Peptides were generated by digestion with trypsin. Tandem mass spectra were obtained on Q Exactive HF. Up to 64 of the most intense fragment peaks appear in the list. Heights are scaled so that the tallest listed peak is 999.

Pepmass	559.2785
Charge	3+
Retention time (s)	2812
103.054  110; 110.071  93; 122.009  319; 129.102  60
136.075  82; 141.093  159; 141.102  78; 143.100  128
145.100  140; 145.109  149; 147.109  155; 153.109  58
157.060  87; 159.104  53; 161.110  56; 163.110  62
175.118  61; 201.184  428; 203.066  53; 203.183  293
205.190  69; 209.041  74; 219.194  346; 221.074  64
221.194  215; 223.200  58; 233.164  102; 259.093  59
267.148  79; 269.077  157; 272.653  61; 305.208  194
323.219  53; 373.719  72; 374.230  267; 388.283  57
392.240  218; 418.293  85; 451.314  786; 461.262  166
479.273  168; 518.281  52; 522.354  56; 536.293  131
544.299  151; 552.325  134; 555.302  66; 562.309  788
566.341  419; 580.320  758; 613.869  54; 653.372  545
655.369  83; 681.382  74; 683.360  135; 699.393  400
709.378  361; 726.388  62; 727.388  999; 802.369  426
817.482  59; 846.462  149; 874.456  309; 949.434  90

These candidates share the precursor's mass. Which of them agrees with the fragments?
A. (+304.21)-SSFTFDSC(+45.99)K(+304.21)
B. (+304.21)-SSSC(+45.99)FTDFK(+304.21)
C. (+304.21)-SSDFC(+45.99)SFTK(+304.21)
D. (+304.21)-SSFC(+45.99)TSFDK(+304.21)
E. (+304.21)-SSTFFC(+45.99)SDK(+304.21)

Answer: E
b and y ion matches: 7 for A, 3 for B, 3 for C, 4 for D and 10 for E.

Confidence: very high, 99%
Fragment ions: 727.388: b4 | 562.309: b3-H2O | 451.314: y1 | 580.320: b3 | 653.372: y3 | 802.369: y4 | 566.341: y2 | 699.393: a4 | 709.378: b4-H2O | 874.456: b5 | 392.240: b1 | 305.208: intact tag | 479.273: b2 | 461.262: b2-H2O | 846.462: a5 | 552.325: a3 | 949.434: y5 | 203.066: int SD